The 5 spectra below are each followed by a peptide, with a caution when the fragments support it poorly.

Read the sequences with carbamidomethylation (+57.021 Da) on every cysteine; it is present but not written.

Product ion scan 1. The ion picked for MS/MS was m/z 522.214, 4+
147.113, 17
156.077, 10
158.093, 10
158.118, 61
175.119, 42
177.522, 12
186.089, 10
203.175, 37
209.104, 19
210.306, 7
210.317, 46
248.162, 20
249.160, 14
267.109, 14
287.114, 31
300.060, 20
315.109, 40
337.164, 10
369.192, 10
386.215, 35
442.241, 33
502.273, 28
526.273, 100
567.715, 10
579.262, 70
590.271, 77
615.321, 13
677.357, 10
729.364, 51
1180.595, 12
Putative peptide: AHQGNAYEEDDEHPGM(ox)NR
How sure: about even
Alternatives: AHQGNAYEEDDEHP(ox)GMNR (less likely)
Explained peaks for the leading candidate:
158.093 y1-17
175.119 y1
209.104 b2
337.164 b3
526.273 y5-64
579.262 b6
590.271 y5

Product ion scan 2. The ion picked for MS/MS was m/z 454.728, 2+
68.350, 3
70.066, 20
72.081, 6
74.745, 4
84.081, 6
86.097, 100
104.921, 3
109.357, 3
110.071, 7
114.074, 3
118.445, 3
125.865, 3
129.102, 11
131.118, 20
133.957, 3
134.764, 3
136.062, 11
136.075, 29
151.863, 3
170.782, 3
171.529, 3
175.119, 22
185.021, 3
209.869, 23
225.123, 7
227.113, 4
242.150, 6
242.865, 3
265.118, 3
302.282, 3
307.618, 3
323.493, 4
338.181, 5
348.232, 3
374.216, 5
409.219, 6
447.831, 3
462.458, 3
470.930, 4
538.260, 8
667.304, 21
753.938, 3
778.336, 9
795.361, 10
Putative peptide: LQEEAYR
How sure: almost certain
Explained peaks:
86.097 L/I immonium
136.075 Y immonium
175.119 y1
225.123 b2-17
242.150 b2
338.181 y2
409.219 y3
538.260 y4
667.304 y5
778.336 y6-17
795.361 y6

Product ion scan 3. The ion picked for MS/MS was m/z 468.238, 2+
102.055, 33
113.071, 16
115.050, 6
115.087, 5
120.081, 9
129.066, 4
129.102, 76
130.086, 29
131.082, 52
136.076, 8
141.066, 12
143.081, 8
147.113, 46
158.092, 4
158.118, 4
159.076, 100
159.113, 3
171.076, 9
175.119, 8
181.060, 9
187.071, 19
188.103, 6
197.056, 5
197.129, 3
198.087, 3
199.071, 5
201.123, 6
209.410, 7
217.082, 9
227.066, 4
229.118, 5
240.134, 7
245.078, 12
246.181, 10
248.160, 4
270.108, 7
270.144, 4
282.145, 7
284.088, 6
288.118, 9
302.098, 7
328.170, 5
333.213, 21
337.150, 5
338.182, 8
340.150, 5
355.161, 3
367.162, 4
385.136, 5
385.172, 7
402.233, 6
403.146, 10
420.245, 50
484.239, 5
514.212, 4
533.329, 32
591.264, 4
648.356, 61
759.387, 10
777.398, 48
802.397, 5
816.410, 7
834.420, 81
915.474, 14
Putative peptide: TGEDISSVK
How sure: almost certain
Explained peaks:
102.055 E immonium
129.102 y1-18
130.086 y1-17
131.082 a2
141.066 b2-18
147.113 y1
159.076 b2
187.071 internal-GE
201.123 internal-IS
217.082 internal-ED-28
227.066 internal-ED-18
229.118 internal-DI
245.078 internal-ED
246.181 y2
270.108 b3-18
284.088 internal-GED-18
288.118 b3
302.098 internal-GED
333.213 y3
385.136 b4-18
402.233 y4-18
403.146 b4
420.245 y4
533.329 y5
648.356 y6
759.387 y7-18
777.398 y7
816.410 y8-18
834.420 y8

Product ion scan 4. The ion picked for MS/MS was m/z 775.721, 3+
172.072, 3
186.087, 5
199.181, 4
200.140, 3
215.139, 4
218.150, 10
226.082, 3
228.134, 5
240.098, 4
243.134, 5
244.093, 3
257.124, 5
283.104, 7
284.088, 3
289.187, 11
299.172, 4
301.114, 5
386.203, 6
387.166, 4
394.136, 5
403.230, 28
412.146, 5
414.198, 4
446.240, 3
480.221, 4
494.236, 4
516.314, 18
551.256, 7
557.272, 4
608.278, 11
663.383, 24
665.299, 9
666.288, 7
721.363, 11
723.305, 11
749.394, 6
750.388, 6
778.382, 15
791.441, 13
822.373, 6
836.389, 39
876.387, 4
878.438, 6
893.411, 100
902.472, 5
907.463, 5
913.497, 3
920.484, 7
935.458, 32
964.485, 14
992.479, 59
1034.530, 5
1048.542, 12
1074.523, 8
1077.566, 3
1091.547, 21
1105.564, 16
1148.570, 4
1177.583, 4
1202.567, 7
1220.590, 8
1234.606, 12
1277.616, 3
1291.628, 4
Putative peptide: SFTDQEKRLIDASVVVSCDR
How sure: about even
Explained peaks:
836.389 b7
964.485 a8
992.479 b8
1077.566 a9
1105.564 b9
1202.567 y11-18
1220.590 y11

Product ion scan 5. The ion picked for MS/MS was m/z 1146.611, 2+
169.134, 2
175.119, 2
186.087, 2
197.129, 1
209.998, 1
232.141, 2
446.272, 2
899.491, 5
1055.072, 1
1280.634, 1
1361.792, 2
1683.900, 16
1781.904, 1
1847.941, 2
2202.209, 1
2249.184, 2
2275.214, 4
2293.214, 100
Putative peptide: GQPVLDCGSPIRIPVGAETLGR
How sure: highly likely
Explained peaks:
175.119 y1
186.087 b2
232.141 y2
446.272 y4
899.491 y9
1280.634 b12
1361.792 y13-17

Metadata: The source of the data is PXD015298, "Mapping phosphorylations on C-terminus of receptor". Species sampled: Spodoptera frugiperda. The study maps phosphorylation sites on the C-terminal tail of the engineered receptor β2V2R, a GPCR in complex with beta-arrestin, produced in insect cells. Gel bands of the receptor were digested and analysed to find the phosphorylation states of C-terminal peptides. For digestion, trypsin was used. The mass spectrometer was Q Exactive HF. Fragments with a clear isotope pattern were recalculated as singly charged ions.